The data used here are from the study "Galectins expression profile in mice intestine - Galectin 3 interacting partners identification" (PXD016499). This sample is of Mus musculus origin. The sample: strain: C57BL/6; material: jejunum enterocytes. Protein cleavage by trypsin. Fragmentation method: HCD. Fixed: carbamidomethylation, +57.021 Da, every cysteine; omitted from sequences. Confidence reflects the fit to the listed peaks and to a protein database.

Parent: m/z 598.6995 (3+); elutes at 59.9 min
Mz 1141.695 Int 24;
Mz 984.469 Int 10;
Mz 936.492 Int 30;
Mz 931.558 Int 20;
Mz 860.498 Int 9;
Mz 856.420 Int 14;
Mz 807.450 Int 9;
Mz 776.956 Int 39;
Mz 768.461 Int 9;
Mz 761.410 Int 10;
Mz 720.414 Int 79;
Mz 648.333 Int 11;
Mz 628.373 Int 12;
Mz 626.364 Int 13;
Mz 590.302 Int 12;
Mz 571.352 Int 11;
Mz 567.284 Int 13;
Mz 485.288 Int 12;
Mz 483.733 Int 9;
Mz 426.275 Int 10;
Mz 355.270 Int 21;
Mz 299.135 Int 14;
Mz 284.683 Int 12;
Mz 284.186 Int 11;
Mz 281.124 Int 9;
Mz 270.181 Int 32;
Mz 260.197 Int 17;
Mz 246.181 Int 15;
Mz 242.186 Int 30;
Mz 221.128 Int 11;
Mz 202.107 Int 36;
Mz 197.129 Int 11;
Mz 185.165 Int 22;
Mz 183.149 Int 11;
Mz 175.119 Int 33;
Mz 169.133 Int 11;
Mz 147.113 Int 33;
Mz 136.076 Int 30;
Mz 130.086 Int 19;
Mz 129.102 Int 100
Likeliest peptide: IKLPSNPISTLRVEVK
P(correct): 90%
Competing matches: none found
Mods: none
Mass error: -0.4 ppm
Explained intensity: 56%
Protein match: Sucrase-isomaltase, intestinal (Sis, F8VQM5)
Position in protein: 999-1014
Annotation: 147.113 -> y1 | 246.181 -> y2 | 931.558 -> y8 | 1141.695 -> y10 | 571.352 -> y10++ | 628.373 -> y11++ | 720.414 -> y13++ | 776.956 -> y14++ | 242.186 -> b2 | 355.270 -> b3 | 270.181 -> b5++ | 129.102 -> y1-H2O | 130.086 -> y1-NH3 | 169.133 -> b3-H2O++ | 281.124 -> int. PSN-H2O | 299.135 -> int. PSN